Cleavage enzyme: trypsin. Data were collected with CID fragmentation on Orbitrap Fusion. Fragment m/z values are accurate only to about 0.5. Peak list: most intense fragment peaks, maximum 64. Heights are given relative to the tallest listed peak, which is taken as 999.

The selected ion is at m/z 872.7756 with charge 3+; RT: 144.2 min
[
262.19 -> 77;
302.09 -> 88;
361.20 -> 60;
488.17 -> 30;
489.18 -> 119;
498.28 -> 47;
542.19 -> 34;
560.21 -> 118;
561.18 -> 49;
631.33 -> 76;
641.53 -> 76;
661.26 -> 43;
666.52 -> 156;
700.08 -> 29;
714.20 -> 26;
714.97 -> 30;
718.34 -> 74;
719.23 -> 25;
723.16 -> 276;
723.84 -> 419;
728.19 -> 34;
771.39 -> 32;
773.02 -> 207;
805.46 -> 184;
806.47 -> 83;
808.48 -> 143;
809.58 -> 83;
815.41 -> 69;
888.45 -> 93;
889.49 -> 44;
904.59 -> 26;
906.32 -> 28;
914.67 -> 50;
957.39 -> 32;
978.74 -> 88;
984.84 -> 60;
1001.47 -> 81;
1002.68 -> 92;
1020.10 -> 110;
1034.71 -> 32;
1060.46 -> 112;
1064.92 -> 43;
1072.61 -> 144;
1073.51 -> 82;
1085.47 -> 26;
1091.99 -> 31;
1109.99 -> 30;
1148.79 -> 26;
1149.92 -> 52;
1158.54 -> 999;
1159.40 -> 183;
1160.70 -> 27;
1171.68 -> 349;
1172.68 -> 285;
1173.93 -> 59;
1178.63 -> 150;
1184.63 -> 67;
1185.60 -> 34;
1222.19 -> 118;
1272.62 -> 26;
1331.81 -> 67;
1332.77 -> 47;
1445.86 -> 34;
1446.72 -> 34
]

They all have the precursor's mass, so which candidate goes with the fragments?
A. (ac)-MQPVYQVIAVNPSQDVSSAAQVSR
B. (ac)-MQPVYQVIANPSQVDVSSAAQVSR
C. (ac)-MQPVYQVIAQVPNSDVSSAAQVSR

A, sequence (ac)-MQPVYQVIAVNPSQDVSSAAQVSR.

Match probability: 99%
What each peak is: 1158.54 y22^2+, 723.84 y14^2+, 1171.68 b10, 1172.68 b10 isotope, 773.02 y15^2+, 805.46 y8, 666.52 y13^2+, 1072.61 b9, 808.48 y16^2+, 489.18 y4, 560.21 y5, 1060.46 y20^2+, 1020.10 b19-H2O^2+, 888.45 b7, 978.74 y19^2+, 302.09 b2, 806.47 y8 isotope, 1073.51 b9 isotope, 1001.47 b8, 262.19 y2, 631.33 y6, 718.34 y7, 1331.81 y13, 361.20 y3, 914.67 y18^2+, 561.18 y5 isotope, 1332.77 y13 isotope, 498.28 b4, 889.49 b7 isotope, 661.26 b5, 1446.72 y14 isotope, 1445.86 y14, 771.39 b6-H2O, 904.59 y9, 719.23 y7 isotope